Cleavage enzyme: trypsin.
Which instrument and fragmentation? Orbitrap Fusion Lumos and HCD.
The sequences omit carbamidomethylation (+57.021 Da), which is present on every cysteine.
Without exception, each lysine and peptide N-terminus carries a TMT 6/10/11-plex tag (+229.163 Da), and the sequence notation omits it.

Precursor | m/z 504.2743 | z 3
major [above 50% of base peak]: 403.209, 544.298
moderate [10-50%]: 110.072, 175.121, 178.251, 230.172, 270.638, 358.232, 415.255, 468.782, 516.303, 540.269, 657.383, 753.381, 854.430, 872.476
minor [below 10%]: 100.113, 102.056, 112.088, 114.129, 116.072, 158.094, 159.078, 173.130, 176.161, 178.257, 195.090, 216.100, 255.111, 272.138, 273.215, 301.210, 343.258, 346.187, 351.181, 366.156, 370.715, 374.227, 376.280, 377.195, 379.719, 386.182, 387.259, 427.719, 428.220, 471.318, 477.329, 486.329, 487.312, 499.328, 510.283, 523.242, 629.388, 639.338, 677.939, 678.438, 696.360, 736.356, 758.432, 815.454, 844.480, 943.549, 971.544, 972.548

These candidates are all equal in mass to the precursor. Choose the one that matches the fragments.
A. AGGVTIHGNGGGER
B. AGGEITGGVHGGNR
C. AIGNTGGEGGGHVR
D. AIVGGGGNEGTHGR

AGGEITGGVHGGNR (B). How many b and y ions does each candidate match? 4 for A, 20 for B, 3 for C and 2 for D.

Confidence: confident
Peak identities:
immonium E	102.056
immonium H	110.072
immonium R-NH3	112.088
y1-NH3	158.094
internal-TG	159.078
y1	175.121
internal-HG	195.090
internal-TGG	216.100
whole tag	230.172
y5++	270.638
y2-NH3	272.138
a1	273.215
b1	301.210
y3	346.187
internal-GGVH	351.181
b2	358.232
internal-HGGN	366.156
y8++	377.195
y4-NH3	386.182
a3	387.259
y4	403.209
b3	415.255
y9++	427.719
y9++ 13C	428.220
a4	516.303
y5-NH3	523.242
y5	540.269
b4	544.298
a5	629.388
y6	639.338
b5	657.383
y7	696.360
y8-NH3	736.356
y8	753.381
b6	758.432
b7	815.454
a8	844.480
y9	854.430
b8	872.476
a9	943.549
b9	971.544
b9 13C	972.548